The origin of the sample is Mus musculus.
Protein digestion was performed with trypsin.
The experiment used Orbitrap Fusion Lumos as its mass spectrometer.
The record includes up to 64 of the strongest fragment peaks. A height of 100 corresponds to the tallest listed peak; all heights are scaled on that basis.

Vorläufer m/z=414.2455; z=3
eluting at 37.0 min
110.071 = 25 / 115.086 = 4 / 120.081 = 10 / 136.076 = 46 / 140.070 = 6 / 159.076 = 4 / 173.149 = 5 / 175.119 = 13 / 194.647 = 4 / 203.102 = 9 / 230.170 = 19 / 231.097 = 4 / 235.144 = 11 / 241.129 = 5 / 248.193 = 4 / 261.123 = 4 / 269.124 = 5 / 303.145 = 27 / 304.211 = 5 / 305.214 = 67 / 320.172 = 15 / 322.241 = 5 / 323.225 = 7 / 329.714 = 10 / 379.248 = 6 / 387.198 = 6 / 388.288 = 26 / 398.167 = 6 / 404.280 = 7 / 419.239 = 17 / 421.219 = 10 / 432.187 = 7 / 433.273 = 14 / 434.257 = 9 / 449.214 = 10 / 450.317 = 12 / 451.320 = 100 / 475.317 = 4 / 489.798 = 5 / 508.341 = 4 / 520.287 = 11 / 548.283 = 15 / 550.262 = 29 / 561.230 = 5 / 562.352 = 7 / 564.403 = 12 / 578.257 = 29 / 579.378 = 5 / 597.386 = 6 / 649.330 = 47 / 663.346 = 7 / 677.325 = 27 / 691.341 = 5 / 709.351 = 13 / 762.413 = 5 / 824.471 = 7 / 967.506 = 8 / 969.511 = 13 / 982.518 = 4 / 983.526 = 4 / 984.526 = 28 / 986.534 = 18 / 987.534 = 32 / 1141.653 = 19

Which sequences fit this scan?
VYREELK(tmtpro) (prob. 0.99)

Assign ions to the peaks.
136.076: Y immonium, 235.144: a2, 305.214: whole tag, 387.198: b6-17(2+), 419.239: b3, 449.214: YRE internal, 451.320: y1, 489.798: y5(2+), 520.287: a4, 548.283: b4, 564.403: y2, 578.257: YREE internal, 649.330: a5, 677.325: b5, 1141.653: y6

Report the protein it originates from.
Annexin A1 (Anxa1, P10107), residues 155 to 161.

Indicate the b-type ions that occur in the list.
b3, b4 and b5.